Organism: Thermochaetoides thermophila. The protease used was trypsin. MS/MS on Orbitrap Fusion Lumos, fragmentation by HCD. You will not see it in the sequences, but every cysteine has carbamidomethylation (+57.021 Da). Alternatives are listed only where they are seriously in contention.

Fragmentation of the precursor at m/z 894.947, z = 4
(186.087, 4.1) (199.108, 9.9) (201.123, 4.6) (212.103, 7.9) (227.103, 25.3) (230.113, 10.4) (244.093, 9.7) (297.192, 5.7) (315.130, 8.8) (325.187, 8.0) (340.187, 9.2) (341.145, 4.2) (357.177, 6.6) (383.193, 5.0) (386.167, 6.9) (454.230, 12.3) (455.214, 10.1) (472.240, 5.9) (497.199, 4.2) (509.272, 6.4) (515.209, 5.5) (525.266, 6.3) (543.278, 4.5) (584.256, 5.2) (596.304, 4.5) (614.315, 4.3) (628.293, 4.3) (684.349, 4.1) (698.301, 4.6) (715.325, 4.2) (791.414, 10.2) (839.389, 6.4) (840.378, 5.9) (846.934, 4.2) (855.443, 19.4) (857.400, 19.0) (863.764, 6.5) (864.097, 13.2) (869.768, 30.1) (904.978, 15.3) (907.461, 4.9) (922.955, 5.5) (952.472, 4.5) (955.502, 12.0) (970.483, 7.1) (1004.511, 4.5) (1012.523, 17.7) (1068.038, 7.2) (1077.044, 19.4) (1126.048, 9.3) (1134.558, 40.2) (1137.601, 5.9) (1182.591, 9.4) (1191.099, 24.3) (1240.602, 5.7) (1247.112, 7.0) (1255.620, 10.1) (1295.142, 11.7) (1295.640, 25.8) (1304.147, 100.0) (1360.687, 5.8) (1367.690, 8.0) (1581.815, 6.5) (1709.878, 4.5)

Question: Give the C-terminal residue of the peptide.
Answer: Lysine, written K.

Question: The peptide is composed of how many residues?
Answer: Residue count: 32.

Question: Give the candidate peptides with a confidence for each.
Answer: AASIEAANELPEIDENTVQTLTESQRKEYAQK, very high

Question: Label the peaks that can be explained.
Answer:
186.087  internal-AN
199.108  internal-PE-CO
201.123  internal-SI
212.103  b3-H2O
227.103  internal-PE
230.113  b3
244.093  internal-NE
315.130  internal-ANE
325.187  b4-H2O
340.187  internal-ELP
357.177  internal-NEL
386.167  internal-EAAN
454.230  b5-H2O
455.214  internal-PEID
472.240  b5
509.272  y4
525.266  b6-H2O
543.278  b6
584.256  internal-PEIDE
596.304  b7-H2O
614.315  b7
684.349  y11++
698.301  internal-PEIDEN
791.414  y13++
839.389  b9-H2O
840.378  b9-NH3
846.934  y14-NH3++
855.443  y14++
857.400  b9
869.768  y22+++
904.978  y15++
907.461  y23+++
952.472  b10-H2O
955.502  y16++
970.483  b10
1012.523  y17++
1068.038  y18-H2O++
1077.044  y18++
1126.048  y19-NH3++
1134.558  y19++
1137.601  y9
1182.591  y20-NH3++
1191.099  y20++
1247.112  y21-NH3++
1255.620  y21++
1295.142  y22-H2O++
1295.640  y22-NH3++
1304.147  y22++
1360.687  y23++
1367.690  y11
1581.815  y13
1709.878  y14

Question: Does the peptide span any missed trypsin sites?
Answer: 2 missed, following R26 and K27.

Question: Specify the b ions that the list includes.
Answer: b3, b5, b6, b7, b9 and b10.